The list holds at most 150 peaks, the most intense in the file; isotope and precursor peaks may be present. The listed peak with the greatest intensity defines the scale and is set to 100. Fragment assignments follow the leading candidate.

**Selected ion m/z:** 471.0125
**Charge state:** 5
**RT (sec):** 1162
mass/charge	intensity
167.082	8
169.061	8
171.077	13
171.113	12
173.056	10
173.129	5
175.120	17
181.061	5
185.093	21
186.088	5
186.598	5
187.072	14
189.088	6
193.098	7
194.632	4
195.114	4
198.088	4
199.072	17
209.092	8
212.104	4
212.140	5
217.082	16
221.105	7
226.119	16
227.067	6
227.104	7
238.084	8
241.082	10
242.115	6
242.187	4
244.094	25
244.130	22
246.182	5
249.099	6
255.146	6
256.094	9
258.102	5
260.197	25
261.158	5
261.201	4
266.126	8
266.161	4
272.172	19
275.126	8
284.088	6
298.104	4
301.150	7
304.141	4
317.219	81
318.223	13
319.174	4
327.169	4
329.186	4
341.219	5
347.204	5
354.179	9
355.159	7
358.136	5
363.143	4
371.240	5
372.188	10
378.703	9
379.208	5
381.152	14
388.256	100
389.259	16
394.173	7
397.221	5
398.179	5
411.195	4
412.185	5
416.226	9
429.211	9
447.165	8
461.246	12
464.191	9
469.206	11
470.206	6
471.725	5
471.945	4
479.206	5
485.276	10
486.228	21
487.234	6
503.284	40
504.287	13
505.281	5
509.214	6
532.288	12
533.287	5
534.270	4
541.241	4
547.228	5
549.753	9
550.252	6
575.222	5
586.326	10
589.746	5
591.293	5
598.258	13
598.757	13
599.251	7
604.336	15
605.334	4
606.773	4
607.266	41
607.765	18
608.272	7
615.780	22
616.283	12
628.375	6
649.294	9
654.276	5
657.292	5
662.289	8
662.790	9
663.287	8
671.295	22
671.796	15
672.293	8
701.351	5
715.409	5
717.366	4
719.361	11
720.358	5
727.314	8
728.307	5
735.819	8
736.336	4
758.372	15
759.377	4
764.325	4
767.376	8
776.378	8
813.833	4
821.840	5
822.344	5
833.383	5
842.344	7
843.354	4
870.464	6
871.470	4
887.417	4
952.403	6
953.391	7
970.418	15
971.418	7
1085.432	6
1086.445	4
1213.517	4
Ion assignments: nothing assigned
Matches: no peptide assigned
Precursor neutral mass: 2350.026 Da

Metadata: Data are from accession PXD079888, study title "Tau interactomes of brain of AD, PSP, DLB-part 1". The sample was taken from Homo sapiens. Experimental condition: material: postmortem brain; clinical group: dementia with Lewy bodies; treatment: pull-down with T18 anti-misfolded tau antibody. Enzymatic digestion was performed using trypsin. Measured on Q Exactive (HCD).